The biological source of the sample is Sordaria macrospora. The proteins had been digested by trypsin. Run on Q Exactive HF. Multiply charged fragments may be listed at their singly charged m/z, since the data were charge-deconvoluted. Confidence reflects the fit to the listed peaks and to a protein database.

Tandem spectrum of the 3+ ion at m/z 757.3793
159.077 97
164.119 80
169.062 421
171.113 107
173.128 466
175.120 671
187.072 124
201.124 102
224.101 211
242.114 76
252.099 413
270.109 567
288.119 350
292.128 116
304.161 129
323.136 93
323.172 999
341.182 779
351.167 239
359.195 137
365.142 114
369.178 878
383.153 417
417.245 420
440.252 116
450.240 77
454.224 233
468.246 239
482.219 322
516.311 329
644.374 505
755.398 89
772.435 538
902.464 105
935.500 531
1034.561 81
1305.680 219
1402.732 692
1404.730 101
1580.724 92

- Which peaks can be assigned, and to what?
  159.077 a2; 169.062 b2-H2O; 173.128 internal-TV-CO; 175.120 y1; 187.072 b2; 201.124 internal-TV; 270.109 b3-H2O; 288.119 b3; 292.128 internal-YQ; 304.161 y2; 369.178 b4-H2O; 383.153 internal-MNH; 417.245 y3; 468.246 y7^2+; 482.219 internal-VMNH; 516.311 y4; 644.374 y5; 755.398 y6-NH3; 772.435 y6; 935.500 y7; 1034.561 y8; 1305.680 y11; 1402.732 y12

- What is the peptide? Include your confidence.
  EGTVVMNHPPSSVYQQVIER (confident)

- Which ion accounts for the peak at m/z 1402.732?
  m/z 1402.732 = y12; the last 12 residues (PPSSVYQQVIER), charge 1+.

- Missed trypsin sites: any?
  Zero missed sites.

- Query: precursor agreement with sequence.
  The calculated value is m/z 757.3793, and the resulting error is 0.0 ppm.

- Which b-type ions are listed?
  b2 and b3.